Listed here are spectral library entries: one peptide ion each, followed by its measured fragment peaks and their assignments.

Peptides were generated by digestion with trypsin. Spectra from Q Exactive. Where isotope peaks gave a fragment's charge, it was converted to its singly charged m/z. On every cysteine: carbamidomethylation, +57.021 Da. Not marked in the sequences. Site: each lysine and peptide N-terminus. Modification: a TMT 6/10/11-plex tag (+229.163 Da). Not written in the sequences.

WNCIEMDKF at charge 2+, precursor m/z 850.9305
[
    120.081=9 = immonium F
    124.087=4
    136.076=8
    157.133=2
    158.092=2
    159.092=4 = immonium W
    159.133=1
    175.119=8
    175.156=8
    176.160=10
    183.149=2
    188.160=13
    201.123=2
    212.103=2
    213.087=2
    229.167=3
    230.170=100 = intact tag
    248.181=13
    275.081=3
    288.203=2
    301.207=2
    313.244=2
    343.254=2
    376.276=15
    386.263=2
    388.254=10 = a1
    408.273=2
    416.249=12 = b1
    433.297=2
    489.359=2
    502.298=3 = a2
    523.344=30 = y2
    530.293=9 = b2
    547.320=2
    599.314=3
    638.371=5 = y3
    662.328=11 = a3
    690.323=14 = b3
    751.385=1
    769.411=7 = y4
    775.412=6 = a4
    801.431=2
    803.408=7 = b4
    859.312=2
    880.444=2 = y5-H2O
    898.455=6 = y5
    904.455=3 = a5
    932.450=10 = b5
    1010.388=3
    1011.538=3 = y6
    1063.490=3 = b6
    1067.410=2
    1171.569=2 = y7
    1178.517=11 = b7
    1195.542=2
    1285.612=3 = y8
    1378.645=3
    1396.657=3
    1471.691=2
    1525.704=3
    1543.726=13
    1553.786=4
    1683.829=2
    1700.853=14 = precursor
]
P(correct): 99%